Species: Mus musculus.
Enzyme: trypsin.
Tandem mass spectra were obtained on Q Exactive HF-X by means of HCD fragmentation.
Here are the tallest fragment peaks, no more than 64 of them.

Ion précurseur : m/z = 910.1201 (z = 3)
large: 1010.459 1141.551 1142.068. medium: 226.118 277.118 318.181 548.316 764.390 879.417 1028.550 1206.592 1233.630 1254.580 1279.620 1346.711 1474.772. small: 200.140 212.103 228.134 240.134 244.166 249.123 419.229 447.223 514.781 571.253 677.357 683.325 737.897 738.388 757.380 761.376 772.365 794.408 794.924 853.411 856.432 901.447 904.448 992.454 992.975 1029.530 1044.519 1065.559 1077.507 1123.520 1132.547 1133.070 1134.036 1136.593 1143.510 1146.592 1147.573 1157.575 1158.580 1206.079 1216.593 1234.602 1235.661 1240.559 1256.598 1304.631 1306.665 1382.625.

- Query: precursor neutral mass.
  (m/z − 1.00728) × 3 = 2727.338 Da.

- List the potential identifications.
  * GIFEPFGRIESIQLMMDSETGRSK | 99%

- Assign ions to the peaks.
    249.123 internal-FE-CO
  277.118 internal-FE
  318.181 b3
  419.229 a4
  447.223 b4
  548.316 y5
  571.253 y10^2
  677.357 y6
  737.897 b13^2
  764.390 y7
  879.417 y8
  904.448 precursor-NH3^3
  992.454 y9-H2O
  1010.459 y9
  1132.547 b20-H2O^2
  1141.551 b20^2
  1146.592 b10
  1206.079 y21^2
  1216.593 b11-NH3
  1233.630 b11
  1254.580 y11
  1279.620 y22^2
  1346.711 b12
  1382.625 y12
  1474.772 b13

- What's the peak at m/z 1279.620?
  Ion y22^2 is the peak at m/z 1279.620: the last 22 residues (FEPFGRIESIQLMMDSETGRSK), charge 2+.